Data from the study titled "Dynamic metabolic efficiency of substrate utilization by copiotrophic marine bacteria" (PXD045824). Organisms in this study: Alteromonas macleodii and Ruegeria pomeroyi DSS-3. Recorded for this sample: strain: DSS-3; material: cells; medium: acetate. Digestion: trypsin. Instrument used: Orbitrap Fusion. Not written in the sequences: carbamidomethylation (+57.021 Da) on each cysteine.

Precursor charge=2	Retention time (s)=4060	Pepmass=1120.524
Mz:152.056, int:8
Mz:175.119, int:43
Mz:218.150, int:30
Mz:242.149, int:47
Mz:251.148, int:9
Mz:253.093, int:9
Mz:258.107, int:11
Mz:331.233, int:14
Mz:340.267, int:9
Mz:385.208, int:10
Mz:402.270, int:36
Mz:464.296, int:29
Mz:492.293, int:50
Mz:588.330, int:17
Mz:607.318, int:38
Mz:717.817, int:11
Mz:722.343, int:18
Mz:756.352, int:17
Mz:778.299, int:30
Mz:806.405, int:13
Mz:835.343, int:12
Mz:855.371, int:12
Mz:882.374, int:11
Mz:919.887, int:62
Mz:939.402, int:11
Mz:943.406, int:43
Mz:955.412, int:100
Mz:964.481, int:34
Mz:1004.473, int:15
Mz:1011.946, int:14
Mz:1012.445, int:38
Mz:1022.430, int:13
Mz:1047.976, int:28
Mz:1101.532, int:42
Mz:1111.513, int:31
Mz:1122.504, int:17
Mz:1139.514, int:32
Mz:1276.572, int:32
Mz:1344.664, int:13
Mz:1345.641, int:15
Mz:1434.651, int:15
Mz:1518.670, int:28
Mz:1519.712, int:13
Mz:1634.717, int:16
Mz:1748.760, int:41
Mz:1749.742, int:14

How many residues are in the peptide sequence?
Peptide length = 22 residues.

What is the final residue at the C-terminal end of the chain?
Residue: lysine (K).

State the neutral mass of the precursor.
The expression (m/z − 1.00728) × 2 evaluates to 2239.033 Da.

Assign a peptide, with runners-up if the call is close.
AGLLHDDCGTVHSASMGEAIAK
How sure: 99%
Alternative assignments: none close

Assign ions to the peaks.
218.15,y2
242.15,b3
251.15,int. LH
253.09,int. HD
258.11,int. GEA
331.23,y3
385.21,int. EAIA
402.27,y4
464.30,a5
492.29,b5
588.33,y6
607.32,b6
717.82,b14^2
722.34,b7
806.41,y8
855.37,b17^2
882.37,b8
919.89,b18^2
939.40,b9
943.41,y18^2
955.41,b19^2
964.48,y10
1011.95,b20^2
1022.43,b10-H2O
1047.98,y20-NH3^2
1101.53,y11
1111.51,precursor-H2O^2
1139.51,b11
1276.57,b12
1434.65,b14
1634.72,b16-H2O
1748.76,y17

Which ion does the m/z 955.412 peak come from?
m/z 955.412: b19^2, the first 19 residues (AGLLHDDCGTVHSASMGEA), charge 2+.

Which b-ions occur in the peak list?
b3, b5, b6, b7, b8, b9, b11, b12, b14, b17, b18, b19 and b20.